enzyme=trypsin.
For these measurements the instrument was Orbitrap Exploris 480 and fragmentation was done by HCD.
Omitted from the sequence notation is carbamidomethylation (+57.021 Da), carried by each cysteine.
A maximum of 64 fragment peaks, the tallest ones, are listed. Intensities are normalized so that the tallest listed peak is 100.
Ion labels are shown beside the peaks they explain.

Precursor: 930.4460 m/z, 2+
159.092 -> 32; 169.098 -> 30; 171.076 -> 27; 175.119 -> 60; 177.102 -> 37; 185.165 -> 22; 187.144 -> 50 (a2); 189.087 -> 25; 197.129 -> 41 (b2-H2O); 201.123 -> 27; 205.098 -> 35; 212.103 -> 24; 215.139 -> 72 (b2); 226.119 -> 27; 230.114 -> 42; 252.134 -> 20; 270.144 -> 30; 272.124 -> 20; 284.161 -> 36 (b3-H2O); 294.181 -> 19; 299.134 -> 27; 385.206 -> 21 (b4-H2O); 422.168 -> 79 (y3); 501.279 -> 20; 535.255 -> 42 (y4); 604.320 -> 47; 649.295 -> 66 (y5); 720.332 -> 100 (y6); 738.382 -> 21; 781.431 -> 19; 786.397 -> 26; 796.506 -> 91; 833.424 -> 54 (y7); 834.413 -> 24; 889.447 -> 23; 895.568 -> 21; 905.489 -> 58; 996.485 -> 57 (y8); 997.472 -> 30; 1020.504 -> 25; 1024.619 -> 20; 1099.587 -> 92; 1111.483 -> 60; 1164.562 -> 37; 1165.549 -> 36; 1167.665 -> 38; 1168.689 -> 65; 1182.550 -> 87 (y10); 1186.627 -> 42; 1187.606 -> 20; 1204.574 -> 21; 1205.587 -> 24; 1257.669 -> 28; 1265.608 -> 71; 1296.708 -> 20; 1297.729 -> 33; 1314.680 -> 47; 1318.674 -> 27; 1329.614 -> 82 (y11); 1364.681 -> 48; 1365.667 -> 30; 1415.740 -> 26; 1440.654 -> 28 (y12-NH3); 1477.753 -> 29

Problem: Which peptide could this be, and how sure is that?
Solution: LTSTQFADYLANLCDK (near certain, 99%)

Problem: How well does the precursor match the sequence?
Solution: We calculate m/z 930.4458, so the error is +0.2 ppm.

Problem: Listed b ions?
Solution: b2.

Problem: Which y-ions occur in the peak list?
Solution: y3, y4, y5, y6, y7, y8, y10 and y11.

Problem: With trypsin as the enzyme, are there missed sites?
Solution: Zero.